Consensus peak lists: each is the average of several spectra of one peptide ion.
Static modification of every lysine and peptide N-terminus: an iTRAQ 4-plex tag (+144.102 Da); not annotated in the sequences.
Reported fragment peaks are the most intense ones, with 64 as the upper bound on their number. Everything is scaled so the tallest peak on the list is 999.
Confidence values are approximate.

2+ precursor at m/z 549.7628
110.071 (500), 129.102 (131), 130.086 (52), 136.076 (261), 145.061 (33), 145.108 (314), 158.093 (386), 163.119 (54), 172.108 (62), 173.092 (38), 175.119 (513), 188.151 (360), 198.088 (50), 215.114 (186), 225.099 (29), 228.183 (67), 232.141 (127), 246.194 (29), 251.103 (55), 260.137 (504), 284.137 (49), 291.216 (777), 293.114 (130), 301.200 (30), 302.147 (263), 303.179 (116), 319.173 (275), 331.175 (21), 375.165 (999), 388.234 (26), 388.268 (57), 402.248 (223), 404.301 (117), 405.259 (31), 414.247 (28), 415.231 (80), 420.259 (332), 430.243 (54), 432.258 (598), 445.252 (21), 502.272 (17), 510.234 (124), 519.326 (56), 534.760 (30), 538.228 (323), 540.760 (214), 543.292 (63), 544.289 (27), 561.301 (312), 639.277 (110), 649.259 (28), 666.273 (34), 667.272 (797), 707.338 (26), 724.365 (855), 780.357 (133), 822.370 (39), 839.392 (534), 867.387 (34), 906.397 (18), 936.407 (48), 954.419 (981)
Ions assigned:
y1 +R: 175.119
y2 +G: 232.141
y3 +S: 319.173
y4 +I: 432.258
y5 +E: 561.301
y6 +Y: 724.365
y7 +D: 839.392
b1 +D: 260.137
b2 +D: 375.165
b3 +Y: 538.228
b4 +E: 667.272
b5 +I: 780.357
b6 +S: 867.387
y1-NH3: 158.093
y2-NH3: 215.114
y3-NH3: 302.147
y4-H2O: 414.247
y4-NH3: 415.231
y5-H2O: 543.292
y6-NH3: 707.338
y7-NH3: 822.370
b4-H2O: 649.259
b7-H2O: 906.397
a3: 510.234
a4: 639.277
precursor-H2O²⁺: 540.760
SG internal: 145.061
YE internal: 293.114
immonium Y: 136.076
intact tag: 145.108
y5-H2O iso1: 544.289
Sequence: DDYEISGR, 99%
Modifications: only the fixed ones
Matched intensity: 65%

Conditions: Species sampled: Plasmodium falciparum. Tandem mass spectra were obtained by HCD.